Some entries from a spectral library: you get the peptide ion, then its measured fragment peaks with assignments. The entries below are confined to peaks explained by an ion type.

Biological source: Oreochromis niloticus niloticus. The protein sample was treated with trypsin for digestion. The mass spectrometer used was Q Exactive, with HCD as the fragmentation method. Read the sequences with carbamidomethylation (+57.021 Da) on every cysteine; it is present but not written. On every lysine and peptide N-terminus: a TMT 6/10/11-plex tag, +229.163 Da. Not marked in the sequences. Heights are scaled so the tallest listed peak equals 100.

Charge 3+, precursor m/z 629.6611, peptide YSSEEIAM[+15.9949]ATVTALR
102.06 29 immonium E
104.05 8 immonium M
136.08 30 immonium Y
155.08 10 AT-H2O internal
158.09 7 y1-NH3
173.09 7 AT internal
173.13 7 TV-CO internal
175.12 32 y1
191.08 6 AM[+15.9949]-CO internal
201.12 5 TV internal
219.08 17 AM[+15.9949] internal
230.17 62 whole tag
271.18 7 y2-NH3
359.24 7 y3
393.23 11 b1
443.26 5 y4-NH3
460.29 22 y4
480.27 10 b2
559.36 20 y5
567.30 10 b3
660.40 29 y6
668.34 9 a4
696.34 34 b4
713.43 4 y7-H2O
731.44 34 y7
797.39 15 a5
814.48 19 y8-CH4SO
825.38 100 b5
878.48 6 y8
885.51 18 y9-CH4SO
938.47 16 b6
949.51 5 y9
1009.51 11 b7
Conf.: firm, 99%

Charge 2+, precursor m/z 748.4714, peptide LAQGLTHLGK
101.07 7 immonium Q
110.07 23 immonium H
230.17 100 whole tag
315.26 11 a1
343.25 16 b1
376.28 41 y1
414.29 11 b2
433.30 20 y2
514.36 1 a3
542.35 9 b3
546.38 11 y3
599.37 8 b4
683.44 7 y4
712.45 8 b5
739.47 4 precursor-H2O^2
784.49 6 y5
813.51 8 b6
950.56 6 b7
954.59 5 y7
1063.65 3 b8
1153.69 5 y9
Conf.: firm, 99%